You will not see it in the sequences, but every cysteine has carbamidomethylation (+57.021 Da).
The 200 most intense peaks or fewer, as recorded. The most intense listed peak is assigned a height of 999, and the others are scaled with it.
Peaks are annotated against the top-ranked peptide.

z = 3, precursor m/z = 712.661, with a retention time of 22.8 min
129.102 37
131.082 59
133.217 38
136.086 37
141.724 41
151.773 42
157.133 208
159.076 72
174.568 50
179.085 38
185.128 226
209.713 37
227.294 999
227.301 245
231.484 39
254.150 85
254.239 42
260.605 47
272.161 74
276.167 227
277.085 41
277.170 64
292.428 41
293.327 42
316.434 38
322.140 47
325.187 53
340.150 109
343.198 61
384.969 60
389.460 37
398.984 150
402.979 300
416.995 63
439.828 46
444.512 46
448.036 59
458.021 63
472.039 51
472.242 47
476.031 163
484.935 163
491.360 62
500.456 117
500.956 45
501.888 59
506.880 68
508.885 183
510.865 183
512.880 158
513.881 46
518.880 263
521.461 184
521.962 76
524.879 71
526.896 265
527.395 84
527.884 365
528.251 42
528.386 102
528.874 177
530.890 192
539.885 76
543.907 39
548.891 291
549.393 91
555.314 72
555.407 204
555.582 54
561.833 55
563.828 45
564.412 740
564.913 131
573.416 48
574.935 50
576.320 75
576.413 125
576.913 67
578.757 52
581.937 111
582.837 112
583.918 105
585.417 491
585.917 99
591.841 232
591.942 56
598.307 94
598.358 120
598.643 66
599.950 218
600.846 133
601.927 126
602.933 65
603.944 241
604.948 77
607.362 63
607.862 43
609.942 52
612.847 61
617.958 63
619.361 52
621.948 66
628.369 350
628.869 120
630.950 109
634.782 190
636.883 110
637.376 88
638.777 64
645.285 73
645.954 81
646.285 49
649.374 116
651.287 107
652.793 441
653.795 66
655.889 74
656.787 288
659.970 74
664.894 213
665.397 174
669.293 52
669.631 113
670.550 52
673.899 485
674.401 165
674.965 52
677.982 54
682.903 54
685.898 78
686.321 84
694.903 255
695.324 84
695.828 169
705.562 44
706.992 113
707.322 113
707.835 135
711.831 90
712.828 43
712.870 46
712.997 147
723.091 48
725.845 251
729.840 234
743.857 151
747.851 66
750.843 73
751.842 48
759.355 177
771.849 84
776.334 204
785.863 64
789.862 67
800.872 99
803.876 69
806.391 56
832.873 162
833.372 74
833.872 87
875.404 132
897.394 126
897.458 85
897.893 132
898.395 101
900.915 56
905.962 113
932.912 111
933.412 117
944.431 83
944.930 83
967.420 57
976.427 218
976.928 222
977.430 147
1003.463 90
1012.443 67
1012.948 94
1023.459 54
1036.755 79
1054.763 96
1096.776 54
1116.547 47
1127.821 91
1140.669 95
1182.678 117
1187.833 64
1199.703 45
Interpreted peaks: y2 276.17, b2 185.13, y17++ 13C 976.93, y17++ 976.43, a2 157.13, y6 776.33, y13++ 759.36, y14++ 832.87, y17++ 13C2 977.43, y7 875.40, y15++ 13C 897.89, y15++ 897.39, y16++ 13C 933.41, prec-NH3+++ 706.99, prec-NH3+++ 13C 707.32, y16++ 932.91, y17+++ 651.29, y15++ 13C2 898.40, y14-CH4SO++ 800.87, y8 1003.46, y14++ 13C2 833.87, b3-H2O 254.15, y12++ 695.32, y12-H2O++ 686.32, y17-CH4SO++ 944.43, y17-CH4SO++ 13C 944.93, b3 272.16, y14++ 13C 833.37, y13-NH3++ 750.84, y2 13C 277.17, b4 343.20, y17-H2O++ 967.42, y16-CH4SO++ 900.92, b4-H2O 325.19, y18+++ 674.97, y9 1116.55, b5 472.24, y4 528.25
Match: LASAEM[Oxidation]QGSELQVTM[Oxidation]HDTR, 90%
Calculated monoisotopic mass: 2134.9623 Da
Intensity explained: 19%
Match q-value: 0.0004
From protein: Basal cell adhesion molecule (BCAM, P50895)
Measured neutral mass: 2134.961 Da

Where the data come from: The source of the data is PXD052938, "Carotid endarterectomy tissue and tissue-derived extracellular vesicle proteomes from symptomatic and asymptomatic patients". Species sampled: Homo sapiens. Enzymatic digestion was performed using trypsin. The spectra come from Orbitrap Exploris 480, and fragmentation was by HCD.